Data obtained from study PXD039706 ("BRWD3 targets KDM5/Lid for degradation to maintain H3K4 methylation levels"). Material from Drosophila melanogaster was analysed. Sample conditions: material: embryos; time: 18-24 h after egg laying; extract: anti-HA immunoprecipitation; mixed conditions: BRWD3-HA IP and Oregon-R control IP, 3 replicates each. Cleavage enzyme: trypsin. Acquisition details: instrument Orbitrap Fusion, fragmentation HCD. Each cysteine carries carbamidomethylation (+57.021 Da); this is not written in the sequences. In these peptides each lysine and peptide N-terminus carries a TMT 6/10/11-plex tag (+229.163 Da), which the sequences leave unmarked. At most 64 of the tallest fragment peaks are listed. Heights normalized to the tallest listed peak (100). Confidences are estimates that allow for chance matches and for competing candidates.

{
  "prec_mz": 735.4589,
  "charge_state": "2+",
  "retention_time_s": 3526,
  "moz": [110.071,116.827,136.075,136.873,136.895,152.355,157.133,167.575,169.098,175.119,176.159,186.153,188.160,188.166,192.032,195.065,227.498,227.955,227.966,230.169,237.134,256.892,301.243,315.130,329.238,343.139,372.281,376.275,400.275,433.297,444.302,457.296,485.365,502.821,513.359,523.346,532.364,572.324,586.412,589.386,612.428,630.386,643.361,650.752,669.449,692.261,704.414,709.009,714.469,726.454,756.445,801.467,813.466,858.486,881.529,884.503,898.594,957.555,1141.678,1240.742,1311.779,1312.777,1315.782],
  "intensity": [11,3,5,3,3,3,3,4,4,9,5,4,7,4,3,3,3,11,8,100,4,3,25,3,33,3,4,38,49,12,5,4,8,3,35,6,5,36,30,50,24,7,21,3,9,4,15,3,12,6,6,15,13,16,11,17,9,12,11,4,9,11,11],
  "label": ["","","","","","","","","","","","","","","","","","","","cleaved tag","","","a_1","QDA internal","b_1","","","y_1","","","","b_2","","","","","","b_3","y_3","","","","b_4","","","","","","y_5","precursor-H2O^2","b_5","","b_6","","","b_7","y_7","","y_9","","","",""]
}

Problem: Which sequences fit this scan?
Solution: VQDAIGAPIK (confidence 0.99)

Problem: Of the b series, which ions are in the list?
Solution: b1, b2, b3, b4, b5, b6 and b7.